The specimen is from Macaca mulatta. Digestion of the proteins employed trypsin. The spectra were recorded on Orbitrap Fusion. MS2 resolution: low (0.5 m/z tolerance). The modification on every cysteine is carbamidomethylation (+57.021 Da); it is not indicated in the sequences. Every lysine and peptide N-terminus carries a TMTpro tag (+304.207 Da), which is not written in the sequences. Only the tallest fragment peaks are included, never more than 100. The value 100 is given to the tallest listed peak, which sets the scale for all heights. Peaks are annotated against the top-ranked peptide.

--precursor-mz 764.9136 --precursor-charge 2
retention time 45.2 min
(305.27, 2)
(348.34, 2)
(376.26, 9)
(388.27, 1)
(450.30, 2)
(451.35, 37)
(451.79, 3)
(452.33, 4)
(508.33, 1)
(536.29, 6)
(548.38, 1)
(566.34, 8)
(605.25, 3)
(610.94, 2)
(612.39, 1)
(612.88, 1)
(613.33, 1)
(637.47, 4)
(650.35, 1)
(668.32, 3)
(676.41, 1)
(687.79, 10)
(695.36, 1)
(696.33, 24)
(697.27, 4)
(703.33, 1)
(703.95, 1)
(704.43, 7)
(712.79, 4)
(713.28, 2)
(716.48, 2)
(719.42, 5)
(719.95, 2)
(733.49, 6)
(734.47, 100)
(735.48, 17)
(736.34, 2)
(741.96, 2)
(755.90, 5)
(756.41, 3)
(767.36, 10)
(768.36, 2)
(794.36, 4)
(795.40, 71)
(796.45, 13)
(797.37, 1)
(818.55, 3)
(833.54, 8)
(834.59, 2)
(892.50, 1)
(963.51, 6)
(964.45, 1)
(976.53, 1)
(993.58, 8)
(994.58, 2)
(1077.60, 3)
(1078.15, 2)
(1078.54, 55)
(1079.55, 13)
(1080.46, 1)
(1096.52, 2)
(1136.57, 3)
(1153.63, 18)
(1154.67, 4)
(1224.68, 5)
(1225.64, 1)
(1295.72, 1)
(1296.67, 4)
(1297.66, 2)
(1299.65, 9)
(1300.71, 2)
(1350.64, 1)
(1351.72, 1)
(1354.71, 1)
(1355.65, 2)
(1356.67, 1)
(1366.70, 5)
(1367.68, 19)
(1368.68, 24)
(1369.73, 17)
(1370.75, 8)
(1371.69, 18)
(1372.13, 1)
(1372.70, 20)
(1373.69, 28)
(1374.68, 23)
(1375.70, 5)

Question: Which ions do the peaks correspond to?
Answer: y(1)+ 451.35; y(2)+ 566.34; y(3)+ 637.47; y(4)+ 734.47; y(5)+ 833.54; y(6)+ 993.58; y(7)+ 1153.63; b(1)+ 376.26; b(2)+ 536.29; b(3)+ 696.33; b(4)+ 795.40; b(6)+ 963.51; b(7)+ 1078.54; y(7)-NH3+ 1136.57; a(3)+ 668.32; precursor-H2O++ 755.90; b(3)+ isotope 697.27; y(4)+ isotope 735.48; b(4)+ isotope 796.45; y(5)+ isotope 834.59; b(6)+ isotope 964.45; y(6)+ isotope 994.58; b(7)+ isotope 1079.55; y(7)+ isotope 1154.67

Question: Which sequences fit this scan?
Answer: ACCVPADK
Match confidence: very strong

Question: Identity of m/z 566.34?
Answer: Ion y(2)+ is the peak at m/z 566.34: the last 2 residues (DK), charge 1+.